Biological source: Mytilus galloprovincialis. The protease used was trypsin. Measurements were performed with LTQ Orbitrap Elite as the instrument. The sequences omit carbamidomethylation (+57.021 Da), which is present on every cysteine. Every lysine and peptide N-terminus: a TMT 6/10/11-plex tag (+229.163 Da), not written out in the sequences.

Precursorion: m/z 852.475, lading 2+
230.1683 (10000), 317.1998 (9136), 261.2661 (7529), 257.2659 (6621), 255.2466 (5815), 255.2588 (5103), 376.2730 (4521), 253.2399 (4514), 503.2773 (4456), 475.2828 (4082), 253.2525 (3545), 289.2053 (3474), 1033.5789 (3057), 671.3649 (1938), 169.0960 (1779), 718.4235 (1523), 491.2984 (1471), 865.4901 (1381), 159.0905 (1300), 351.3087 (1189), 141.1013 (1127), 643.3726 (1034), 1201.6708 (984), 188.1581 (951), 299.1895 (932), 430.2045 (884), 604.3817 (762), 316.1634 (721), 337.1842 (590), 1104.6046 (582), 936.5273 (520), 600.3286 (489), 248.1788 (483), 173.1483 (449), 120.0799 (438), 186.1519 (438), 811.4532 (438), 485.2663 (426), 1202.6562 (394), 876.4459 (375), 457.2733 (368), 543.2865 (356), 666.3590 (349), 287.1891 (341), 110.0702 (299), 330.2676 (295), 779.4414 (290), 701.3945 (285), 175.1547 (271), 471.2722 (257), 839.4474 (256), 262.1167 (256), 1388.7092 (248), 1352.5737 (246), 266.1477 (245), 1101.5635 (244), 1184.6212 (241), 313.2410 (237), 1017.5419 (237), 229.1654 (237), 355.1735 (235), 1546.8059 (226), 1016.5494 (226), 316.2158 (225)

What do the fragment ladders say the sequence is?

The precursor ion (m/z 852.475, charge 2+) has a neutral mass of 1702.935 Da.

y ladder from the C-terminus, baseline water + proton = 19.018:
y1 376.2730: +357.2552 = K(+229.16)
y2 491.2984: +115.0254 = D
y3 604.3817: +113.0833 = L/I
y4 718.4235: +114.0418 = N
y5 865.4901: +147.0666 = F
y6 936.5273: +71.0372 = A
y7 1033.5789: +97.0516 = P
y9 1201.6708: +168.0919 = a gap that may be A + P (this step gives no order)
Gap between the last y ion and the whole peptide (MH+): 502.27 = a gap that may be C(+57.02) + L/I, or S + W, after taking off the terminal +229.16 (this step gives no order)

The b ladder begins at 1.007 (a proton) and is read from the N-terminus:
b1 317.1998: +316.1925 = S with the terminal +229.16
b2 503.2773: +186.0775 = W
b3 600.3286: +97.0513 = P
b4 671.3649: +71.0363 = A
b6 839.4474: +168.0825 = a gap that may be A + P (this step gives no order)

SWPAPAFNLDK is the matched peptide, and its calculated mass is 1702.945 Da. Telling L from I takes more than these masses.

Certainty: high, 99%
Fragment assignments:
376.2730 → y(1)
491.2984 → y(2)
604.3817 → y(3)
718.4235 → y(4)
865.4901 → y(5)
936.5273 → y(6)
1033.5789 → y(7)
1201.6708 → y(9)
317.1998 → b(1)
503.2773 → b(2)
600.3286 → b(3)
671.3649 → b(4)
839.4474 → b(6)
701.3945 → y(4)-NH3
1016.5494 → y(7)-NH3
485.2663 → b(2)-H2O
289.2053 → a(1)
475.2828 → a(2)
643.3726 → a(4)
141.1013 → int. PA-CO
169.0960 → int. PA
262.1167 → int. FN
266.1477 → int. PAP
316.1634 → int. PAF
337.1842 → int. PAPA
355.1735 → int. WPA
430.2045 → int. PAFN
543.2865 → int. PAFNL
120.0799 → Imm-F
159.0905 → Imm-W
230.1683 → tag ion